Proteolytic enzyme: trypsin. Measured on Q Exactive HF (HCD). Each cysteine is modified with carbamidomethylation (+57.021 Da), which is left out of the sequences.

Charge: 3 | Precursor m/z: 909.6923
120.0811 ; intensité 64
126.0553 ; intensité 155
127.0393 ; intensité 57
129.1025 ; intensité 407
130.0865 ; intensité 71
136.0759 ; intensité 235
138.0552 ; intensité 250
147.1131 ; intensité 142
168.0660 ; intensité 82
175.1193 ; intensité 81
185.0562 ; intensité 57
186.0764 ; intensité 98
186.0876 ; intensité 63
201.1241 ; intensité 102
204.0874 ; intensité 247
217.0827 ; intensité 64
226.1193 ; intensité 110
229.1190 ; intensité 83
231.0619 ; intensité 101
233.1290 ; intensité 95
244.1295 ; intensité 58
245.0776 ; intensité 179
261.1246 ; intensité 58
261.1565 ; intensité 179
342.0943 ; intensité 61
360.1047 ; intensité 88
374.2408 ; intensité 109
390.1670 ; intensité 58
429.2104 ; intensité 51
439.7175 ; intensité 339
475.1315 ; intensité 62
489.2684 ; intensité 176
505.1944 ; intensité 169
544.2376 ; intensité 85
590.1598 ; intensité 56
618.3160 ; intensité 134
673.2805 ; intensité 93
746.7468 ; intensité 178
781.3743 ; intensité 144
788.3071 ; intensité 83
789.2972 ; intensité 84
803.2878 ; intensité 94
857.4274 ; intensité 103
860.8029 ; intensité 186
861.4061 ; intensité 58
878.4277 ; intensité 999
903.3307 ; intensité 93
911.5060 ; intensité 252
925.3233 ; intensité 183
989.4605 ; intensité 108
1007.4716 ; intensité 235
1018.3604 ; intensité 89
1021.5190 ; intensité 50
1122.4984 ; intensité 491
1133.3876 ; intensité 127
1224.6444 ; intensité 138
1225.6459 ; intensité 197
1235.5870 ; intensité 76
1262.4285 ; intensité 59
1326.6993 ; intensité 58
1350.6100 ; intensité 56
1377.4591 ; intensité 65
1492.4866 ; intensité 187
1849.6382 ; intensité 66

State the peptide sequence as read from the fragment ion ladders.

At charge 3+, a precursor m/z of 909.6923 gives a neutral mass of 2726.055 Da.

Take water plus a proton (19.018) as the start and read the y series from the C-terminus:
y1 147.1131: +128.0953 = K
y2 261.1565: +114.0434 = N
y3 374.2408: +113.0843 = L/I
y4 489.2684: +115.0276 = D
y5 618.3160: +129.0476 = E
y6 781.3743: +163.0583 = Y
y7 878.4277: +97.0534 = P
y8 1007.4716: +129.0439 = E
y9 1122.4984: +115.0268 = D
y10 1235.5870: +113.0886 = L/I
y11 1350.6100: +115.0230 = D
Delta mass, final y ion to intact peptide (MH+): 1376.45 = a gap, not read here

Reading from the N-terminal end, the b series starts at a proton (1.007):
b2 186.0876: +185.0803 = maybe A + N, or G + Q; order not shown
b4 429.2104: +243.1228 = maybe D + K, or R + S; order not shown
b5 544.2376: +115.0272 = D
b6 673.2805: +129.0429 = E
b7 788.3071: +115.0266 = D
b8 903.3307: +115.0236 = D
b9 1018.3604: +115.0297 = D
b10 1133.3876: +115.0272 = D
b11 1262.4285: +129.0409 = E
b12 1377.4591: +115.0306 = D
b13 1492.4866: +115.0275 = D
b ion 1849.6382: +357.1516 = a gap, not read here

These singly charged ions give only part of the sequence: (185.0803 Da)(243.1228 Da)DEDDDDEDDLDEPYEDLNK. Leu and Ile weigh the same, so both are written L.

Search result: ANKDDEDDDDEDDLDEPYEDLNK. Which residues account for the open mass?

AN accounts for the 185.0803 gap (calc. 185.080).
KD accounts for the 243.1228 gap (calc. 243.122).
Whole peptide: calculated 2726.047 Da, measured 2726.055.

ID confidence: firm
Peak assignments:
129.1025  y1-H2O
130.0865  y1-NH3
136.0759  immonium Y
147.1131  y1
186.0876  b2
201.1241  int. DL-CO
217.0827  int. DE-CO
229.1190  int. DL
231.0619  int. DD
233.1290  int. PY-CO
244.1295  y2-NH3
245.0776  int. DE
261.1246  int. PY
261.1565  y2
342.0943  int. DDE-H2O
360.1047  int. DDE
374.2408  y3
390.1670  int. EPY
429.2104  b4
439.7175  y7++
475.1315  int. DDED
489.2684  y4
505.1944  int. DEPY
544.2376  b5
618.3160  y5
673.2805  b6
746.7468  b13++
781.3743  y6
788.3071  b7
803.2878  b14++
860.8029  b15++
861.4061  y7-NH3
878.4277  y7
903.3307  b8
925.3233  b16++
989.4605  y8-H2O
1007.4716  y8
1018.3604  b9
1122.4984  y9
1133.3876  b10
1235.5870  y10
1262.4285  b11
1350.6100  y11
1377.4591  b12
1492.4866  b13
1849.6382  b16